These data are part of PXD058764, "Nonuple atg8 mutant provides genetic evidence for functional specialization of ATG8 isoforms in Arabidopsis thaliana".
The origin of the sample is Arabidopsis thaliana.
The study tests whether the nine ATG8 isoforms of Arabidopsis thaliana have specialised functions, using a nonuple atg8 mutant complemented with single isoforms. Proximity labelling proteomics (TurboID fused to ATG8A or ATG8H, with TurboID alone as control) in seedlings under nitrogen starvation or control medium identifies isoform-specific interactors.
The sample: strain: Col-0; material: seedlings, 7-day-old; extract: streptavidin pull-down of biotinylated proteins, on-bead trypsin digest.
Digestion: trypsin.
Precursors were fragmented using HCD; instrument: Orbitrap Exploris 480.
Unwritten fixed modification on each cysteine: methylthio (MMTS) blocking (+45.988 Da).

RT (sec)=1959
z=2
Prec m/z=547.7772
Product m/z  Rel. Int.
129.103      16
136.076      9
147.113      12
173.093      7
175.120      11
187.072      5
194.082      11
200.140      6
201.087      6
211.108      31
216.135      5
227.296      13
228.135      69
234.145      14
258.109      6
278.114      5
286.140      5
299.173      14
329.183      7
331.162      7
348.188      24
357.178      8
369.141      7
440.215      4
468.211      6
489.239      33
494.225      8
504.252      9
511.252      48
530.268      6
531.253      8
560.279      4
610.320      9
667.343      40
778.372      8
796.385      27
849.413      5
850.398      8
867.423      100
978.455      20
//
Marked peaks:
* 147.113 = y1 +K
* 234.145 = y2 +S
* 348.188 = y3 +N
* 511.252 = y4 +Y
* 610.320 = y5 +V
* 667.343 = y6 +G
* 796.385 = y7 +E
* 867.423 = y8 +A
* 228.135 = b2 +VQ
* 299.173 = b3 +A
* 129.103 = y1-H2O
* 216.135 = y2-H2O
* 331.162 = y3-NH3
* 494.225 = y4-NH3
* 778.372 = y7-H2O
* 849.413 = y8-H2O
* 850.398 = y8-NH3
* 978.455 = y9-NH3
* 489.239 = y9-H2O++
* 211.108 = b2-NH3
* 468.211 = b5-NH3
* 200.140 = a2
* 173.093 = int. AE-CO
* 187.072 = int. EG
* 201.087 = int. AE
* 258.109 = int. AEG
* 278.114 = int. YN
* 286.140 = int. EGV
* 357.178 = int. AEGV
* 136.076 = imm Y
Candidate peptides:
* VQAEGVYNSK: 0.99
Calculated mass: 1093.5404 Da
Intensity explained: 87%
Bond coverage: 8 of 9
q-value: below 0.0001
Observed mass: 1093.540 Da